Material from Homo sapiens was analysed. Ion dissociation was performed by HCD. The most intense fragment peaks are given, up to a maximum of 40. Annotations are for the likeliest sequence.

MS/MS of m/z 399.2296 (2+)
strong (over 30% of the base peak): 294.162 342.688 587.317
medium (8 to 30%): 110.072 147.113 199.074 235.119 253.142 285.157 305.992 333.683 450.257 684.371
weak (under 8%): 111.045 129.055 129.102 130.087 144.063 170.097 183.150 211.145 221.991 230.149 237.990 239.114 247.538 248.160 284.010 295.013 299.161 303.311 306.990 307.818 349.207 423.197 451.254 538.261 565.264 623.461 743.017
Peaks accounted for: 147.113 [y1 +K]; 248.160 [y2 +T]; 349.207 [y3 +T]; 450.257 [y4 +T]; 587.317 [y5 +H]; 294.162 [y5^2+]; 684.371 [y6 +P]; 342.688 [y6^2+]; 211.145 [b2 +LP]; 129.102 [y1-H2O]; 130.087 [y1-NH3]; 230.149 [y2-H2O]; 285.157 [y5-H2O^2+]; 333.683 [y6-H2O^2+]; 183.150 [a2]; 235.119 [int(PH)]; 239.114 [int(HT)]; 538.261 [int(PHTTT)]; 110.072 [immonium H]
Interpretation: LPHTTTK
Assignment confidence: 99%
Next best: none in contention
Modified residues: none | Molecular formula: C35H60N10O11 | Calculated mass: 796.4443 Da | Bonds covered: 6 of 6 | Protein's organism: Homo sapiens | Stretches of unproven order: none